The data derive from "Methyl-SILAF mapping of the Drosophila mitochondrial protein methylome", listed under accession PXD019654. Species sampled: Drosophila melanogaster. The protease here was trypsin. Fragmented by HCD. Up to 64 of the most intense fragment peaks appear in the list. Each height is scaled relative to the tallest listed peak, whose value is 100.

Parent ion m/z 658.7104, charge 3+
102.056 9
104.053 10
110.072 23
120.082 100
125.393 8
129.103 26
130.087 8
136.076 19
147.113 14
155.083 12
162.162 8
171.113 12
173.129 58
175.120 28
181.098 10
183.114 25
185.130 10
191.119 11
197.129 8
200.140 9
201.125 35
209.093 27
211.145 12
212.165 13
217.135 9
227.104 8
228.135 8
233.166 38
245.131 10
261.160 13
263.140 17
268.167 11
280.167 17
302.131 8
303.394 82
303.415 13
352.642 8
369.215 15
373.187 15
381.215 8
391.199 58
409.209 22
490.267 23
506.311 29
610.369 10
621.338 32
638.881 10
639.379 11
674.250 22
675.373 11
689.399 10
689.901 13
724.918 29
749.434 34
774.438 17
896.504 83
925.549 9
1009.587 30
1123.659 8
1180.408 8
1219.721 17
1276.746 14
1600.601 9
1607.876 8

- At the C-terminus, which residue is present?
  That is arginine (R).

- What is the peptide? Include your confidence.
  EPVTVATGPLIFKDIAFR
Chance of being right: 99%

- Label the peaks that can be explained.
  175.120: y1+, 506.311: y4+, 621.338: y5+, 749.434: y6+, 896.504: y7+, 1009.587: y8+, 1219.721: y10+, 610.369: y10++, 1276.746: y11+, 638.881: y11++, 689.399: y12++, 724.918: y13++, 227.104: b2+, 209.093: b2-H2O+, 409.209: b4-H2O+, 102.056: a1+, 268.167: GPL internal, 369.215: TGPL internal, 391.199: FKD internal, 120.082: imm(F), 639.379: y11++ isotope, 689.901: y12++ isotope

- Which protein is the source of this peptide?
  Enoyl-[acyl-carrier-protein] reductase, mitochondrial (Mecr, Q9V6U9), residues 270 to 287; the same sequence is also encoded elsewhere (other genes: 1).

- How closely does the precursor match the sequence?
  A theoretical m/z of 658.7068 puts the error at +5.5 ppm.

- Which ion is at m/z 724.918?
  The ion y13++ accounts for m/z 724.918: the last 13 residues (ATGPLIFKDIAFR), charge 2+.

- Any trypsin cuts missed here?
  n = 1; after K13.